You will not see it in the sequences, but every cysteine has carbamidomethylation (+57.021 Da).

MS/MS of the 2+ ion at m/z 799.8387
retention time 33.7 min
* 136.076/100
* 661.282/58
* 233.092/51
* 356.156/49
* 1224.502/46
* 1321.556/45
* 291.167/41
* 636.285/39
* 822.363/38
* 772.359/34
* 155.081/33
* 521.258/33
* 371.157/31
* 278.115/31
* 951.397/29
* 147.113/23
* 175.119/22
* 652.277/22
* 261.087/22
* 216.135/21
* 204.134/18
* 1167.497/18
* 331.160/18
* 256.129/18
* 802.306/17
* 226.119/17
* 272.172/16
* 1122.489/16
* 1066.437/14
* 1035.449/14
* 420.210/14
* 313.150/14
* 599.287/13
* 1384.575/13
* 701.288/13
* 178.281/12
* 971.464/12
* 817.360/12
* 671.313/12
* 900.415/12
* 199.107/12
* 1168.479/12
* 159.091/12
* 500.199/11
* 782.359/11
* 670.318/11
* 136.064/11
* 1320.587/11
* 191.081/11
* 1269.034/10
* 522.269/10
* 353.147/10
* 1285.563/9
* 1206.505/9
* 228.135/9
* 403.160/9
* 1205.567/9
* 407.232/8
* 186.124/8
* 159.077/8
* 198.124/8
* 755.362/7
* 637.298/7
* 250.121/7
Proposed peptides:
* YNPGTDQ[+0.9840]WDTESGK [very strong]
Formula: C68H95N17O28
Precursor mass error: +6.0 ppm
Matched intensity: 53%
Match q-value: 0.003
Observed mass: 1597.663 Da
Ions assigned: imm. Y = 136.076, y(1) = 147.113, internal PG = 155.081, internal GT = 159.077, imm. W = 159.091, y(2)-H2O = 186.124, y(2) = 204.134, a(2) = 250.121, internal PGT = 256.129, b(2)-NH3 = 261.087, b(2) = 278.115, y(3) = 291.167, internal PGTD = 371.157, internal WDT = 403.160, y(4) = 420.210, internal PGTDQ[+0.9840] = 500.199, y(5) = 521.258, y(6) = 636.285, y(12)-H2O 2+ = 652.277, y(12) 2+ = 661.282, y(7) = 822.363, y(9) = 1066.437, y(11) = 1224.502, y(12) = 1321.556

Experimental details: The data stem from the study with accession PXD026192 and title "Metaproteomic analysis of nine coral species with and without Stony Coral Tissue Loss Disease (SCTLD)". Proteins were subjected to digestion with trypsin. The instrument was Orbitrap Fusion Lumos.